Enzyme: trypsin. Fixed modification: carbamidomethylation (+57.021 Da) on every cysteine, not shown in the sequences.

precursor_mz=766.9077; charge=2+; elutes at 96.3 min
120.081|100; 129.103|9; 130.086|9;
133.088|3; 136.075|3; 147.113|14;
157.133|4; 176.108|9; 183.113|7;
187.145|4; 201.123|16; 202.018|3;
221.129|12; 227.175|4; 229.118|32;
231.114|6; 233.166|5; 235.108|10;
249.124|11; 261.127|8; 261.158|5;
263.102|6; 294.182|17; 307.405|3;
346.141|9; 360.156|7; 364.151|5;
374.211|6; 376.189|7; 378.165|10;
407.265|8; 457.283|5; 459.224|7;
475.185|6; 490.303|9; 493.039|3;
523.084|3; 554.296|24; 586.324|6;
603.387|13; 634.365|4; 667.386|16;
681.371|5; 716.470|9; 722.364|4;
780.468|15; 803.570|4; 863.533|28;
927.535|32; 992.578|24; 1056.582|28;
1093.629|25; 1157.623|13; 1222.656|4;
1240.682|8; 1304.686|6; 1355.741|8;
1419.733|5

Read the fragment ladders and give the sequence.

The precursor ion (m/z 766.9077, charge 2+) has a neutral mass of 1531.801 Da.

Series: y; read from: C-terminus; start: water plus a proton (19.018):
y1 147.113: +128.095 = K
y2 294.182: +147.069 = F
y3 407.265: +113.083 = L/I
y4 554.296: +147.031 = M(+15.99)
y5 667.386: +113.090 = L/I
y6 780.468: +113.082 = L/I
y7 927.535: +147.067 = F
y8 1056.582: +129.047 = E
y9 1157.623: +101.041 = T
y10 1304.686: +147.063 = F
The gap from the last y ion to the whole peptide (MH+) is 228.12, which corresponds to a gap, perhaps D + L/I, or E + V

The b ladder begins at 1.007 (a proton) and is read from the N-terminus:
b2 229.118: +228.111 = a gap, perhaps D + L/I, or E + V, or M + P
b3 376.189: +147.071 = F

Combined: [228.111 Da]FTEFLLM(+15.99)LFK. These steps give only the mass of each gap. L is written for L/I.

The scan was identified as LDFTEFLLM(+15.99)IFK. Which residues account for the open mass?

LD accounts for the 228.111 gap (calc. 228.111).
Whole peptide: calculated 1531.800 Da, measured 1531.801.

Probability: 99%
Assigned peaks:
immonium F 120.08
y1-18 129.10
y1-17 130.09
y1 147.11
a2 201.12
FT-28 internal 221.13
LL internal 227.18
b2 229.12
FT-18 internal 231.11
FL-28 internal 233.17
DF-28 internal 235.11
FT internal 249.12
LM(+15.99) internal 261.13
FL internal 261.16
DF internal 263.10
y2 294.18
DFT-18 internal 346.14
FTE-18 internal 360.16
DFT internal 364.15
LLM(+15.99) internal 374.21
b3 376.19
FTE internal 378.17
y3 407.27
b4-18 459.22
y4-64 490.30
y4 554.30
y5-64 603.39
y5 667.39
y6-64 716.47
y6 780.47
y7 927.54
y8-64 992.58
y8 1056.58
y9-64 1093.63
y9 1157.62
y10 1304.69
y11 1419.73